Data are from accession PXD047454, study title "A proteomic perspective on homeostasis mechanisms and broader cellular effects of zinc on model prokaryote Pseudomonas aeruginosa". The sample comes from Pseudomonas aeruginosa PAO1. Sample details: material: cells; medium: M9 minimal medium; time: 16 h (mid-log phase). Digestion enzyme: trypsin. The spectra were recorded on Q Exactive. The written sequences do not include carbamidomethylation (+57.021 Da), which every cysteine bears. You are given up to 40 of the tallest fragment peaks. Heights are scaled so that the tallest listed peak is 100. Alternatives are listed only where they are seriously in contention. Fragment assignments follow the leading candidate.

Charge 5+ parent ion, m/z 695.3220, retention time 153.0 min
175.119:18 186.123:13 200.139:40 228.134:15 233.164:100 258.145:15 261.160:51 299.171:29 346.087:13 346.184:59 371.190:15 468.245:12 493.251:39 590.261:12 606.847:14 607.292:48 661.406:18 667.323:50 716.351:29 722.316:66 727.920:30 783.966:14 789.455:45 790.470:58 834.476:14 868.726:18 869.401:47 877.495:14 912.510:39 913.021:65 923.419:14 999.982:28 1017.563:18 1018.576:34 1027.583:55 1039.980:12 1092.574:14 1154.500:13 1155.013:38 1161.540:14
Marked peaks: {"175.119": "y1 +R", "346.184": "y3 +GN", "493.251": "y4 +F", "607.292": "y5 +N", "722.316": "y6 +D", "999.982": "b18^2", "868.726": "b23^3", "590.261": "y5-17", "346.087": "int DDD"}
Sequence: PAKPNRPPEVDGNRDPEEFLDDDFDNFGNR [tentative, 60%]; alternatively anything else [tentative, 40%]